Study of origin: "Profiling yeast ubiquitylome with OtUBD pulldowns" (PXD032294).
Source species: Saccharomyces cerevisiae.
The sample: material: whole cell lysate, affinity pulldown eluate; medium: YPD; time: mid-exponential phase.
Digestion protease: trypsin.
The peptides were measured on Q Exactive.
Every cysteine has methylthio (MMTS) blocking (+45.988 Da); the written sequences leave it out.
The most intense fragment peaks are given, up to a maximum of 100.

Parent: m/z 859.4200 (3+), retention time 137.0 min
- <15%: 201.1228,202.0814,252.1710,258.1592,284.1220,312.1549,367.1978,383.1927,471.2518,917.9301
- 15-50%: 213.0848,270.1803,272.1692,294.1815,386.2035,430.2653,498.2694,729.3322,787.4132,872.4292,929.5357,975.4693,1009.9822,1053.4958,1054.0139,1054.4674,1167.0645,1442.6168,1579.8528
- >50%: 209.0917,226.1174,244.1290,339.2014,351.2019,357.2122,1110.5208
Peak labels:
294.1815  y2
351.2019  y3
498.2694  y4
917.9301  y14++
1009.9822  y16++
1053.4958  y17++
1110.5208  y18++
1167.0645  y19++
244.1290  b2
357.2122  b3
471.2518  b4
226.1174  b2-H2O
339.2014  b3-H2O
202.0814  int(NS)
386.2035  int(LNSA)
Leading candidate: DKLNSAIVYDRDFQYSYFGFK
Posterior probability: 90%
Modifications: none
Calculated mass: 2575.2383 Da
Mass error: -0.1 ppm
Share of listed intensity explained: 64%
Organism: Saccharomyces cerevisiae
Neutral mass: 2575.238 Da